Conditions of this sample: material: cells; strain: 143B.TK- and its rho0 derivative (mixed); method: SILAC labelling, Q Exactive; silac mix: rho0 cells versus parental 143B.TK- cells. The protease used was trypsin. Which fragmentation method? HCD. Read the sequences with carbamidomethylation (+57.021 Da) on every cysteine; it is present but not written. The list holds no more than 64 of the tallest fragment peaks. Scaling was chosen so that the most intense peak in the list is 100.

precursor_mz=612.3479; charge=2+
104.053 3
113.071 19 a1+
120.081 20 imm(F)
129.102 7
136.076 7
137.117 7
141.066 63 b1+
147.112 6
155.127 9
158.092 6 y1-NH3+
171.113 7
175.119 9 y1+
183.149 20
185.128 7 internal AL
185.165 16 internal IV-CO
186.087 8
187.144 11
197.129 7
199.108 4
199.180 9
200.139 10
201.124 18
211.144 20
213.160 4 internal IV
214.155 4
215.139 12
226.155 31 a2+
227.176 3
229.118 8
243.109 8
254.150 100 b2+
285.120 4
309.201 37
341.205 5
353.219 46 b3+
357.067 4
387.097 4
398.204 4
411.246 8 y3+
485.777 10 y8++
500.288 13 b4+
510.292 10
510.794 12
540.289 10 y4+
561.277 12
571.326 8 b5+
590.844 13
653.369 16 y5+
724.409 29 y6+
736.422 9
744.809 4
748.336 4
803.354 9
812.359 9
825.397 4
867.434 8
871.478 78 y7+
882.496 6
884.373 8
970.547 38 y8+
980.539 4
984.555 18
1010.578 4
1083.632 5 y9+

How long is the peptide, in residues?
Residues: 10.

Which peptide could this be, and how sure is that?
(carb)-PIVFALEHVR
P(correct): 0.99
Other contenders: none found

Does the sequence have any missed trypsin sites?
No site was missed.

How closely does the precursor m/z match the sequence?
The calculated value is m/z 612.3484, and the resulting error is -0.8 ppm.

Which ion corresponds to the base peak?
m/z 254.150 represents b2+, namely the first 2 residues (PI), charge 1+.

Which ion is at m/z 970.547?
The annotation at m/z 970.547 is y8+, which stands for the last 8 residues (VFALEHVR), charge 1+.